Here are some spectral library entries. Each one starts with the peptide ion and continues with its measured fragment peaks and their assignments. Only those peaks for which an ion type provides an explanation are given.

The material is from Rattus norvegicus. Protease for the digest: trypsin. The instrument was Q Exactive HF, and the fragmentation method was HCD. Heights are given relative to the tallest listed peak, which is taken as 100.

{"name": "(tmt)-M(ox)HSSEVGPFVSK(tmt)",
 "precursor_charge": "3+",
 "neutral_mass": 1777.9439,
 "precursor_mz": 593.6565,
 "ions": {"110.071": [4.8, "Imm-H"], "120.081": [9.6, "Imm-F"], "155.082": [17.1, "int. GP"], "217.134": [24.1, "int. PF-CO"], "230.170": [20.2, "whole tag"], "245.129": [17.1, "int. PF"], "257.635": [2.9, "b2++"], "292.145": [3.1, "b3-H2O++"], "301.149": [4.8, "b3++"], "302.150": [15.4, "int. GPF"], "335.664": [8.7, "b4-H2O++"], "344.669": [7.8, "b4++"], "376.276": [28.5, "y1"], "400.183": [13.0, "b5-H2O++"], "403.757": [7.1, "y5++"], "409.190": [28.2, "b5++"], "449.715": [3.2, "b6-H2O++"], "458.720": [3.9, "b6++"], "463.309": [100.0, "y2"], "487.234": [16.3, "b7++"], "514.266": [6.8, "b2"], "535.761": [6.6, "b8++"], "562.378": [56.2, "y3"], "709.448": [23.8, "y4"], "753.374": [13.0, "b5-CH4SO"], "806.500": [19.6, "y5"], "817.372": [16.9, "b5"], "852.439": [10.4, "b6-CH4SO"], "863.520": [23.2, "y6"], "909.465": [14.6, "b7-CH4SO"], "916.443": [11.2, "b6"], "973.463": [14.9, "b7"]}}
ID confidence: 99%

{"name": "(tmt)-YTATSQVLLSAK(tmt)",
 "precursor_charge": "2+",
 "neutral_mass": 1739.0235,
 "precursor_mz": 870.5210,
 "ions": {"136.076": [16.9, "Imm-Y"], "230.171": [100.0, "whole tag"], "365.242": [11.0, "a1"], "376.275": [62.7, "y1"], "393.233": [35.1, "b1"], "447.315": [24.8, "y2"], "494.282": [21.4, "b2"], "534.345": [50.0, "y3"], "565.319": [25.2, "b3"], "647.430": [25.7, "y4"], "666.372": [16.6, "b4"], "753.405": [10.6, "b5"], "760.516": [32.0, "y5"], "859.587": [13.0, "y6"], "861.518": [23.1, "precursor-H2O++"], "881.458": [20.9, "b6"], "980.531": [28.4, "b7"], "987.631": [6.6, "y7"], "1074.674": [18.5, "y8"], "1093.613": [27.0, "b8"], "1175.733": [13.1, "y9"], "1206.700": [19.2, "b9"], "1246.757": [10.3, "y10"], "1293.736": [8.4, "b10"], "1346.773": [6.9, "b11-H2O"], "1347.817": [20.7, "y11"]}}
ID confidence: 99%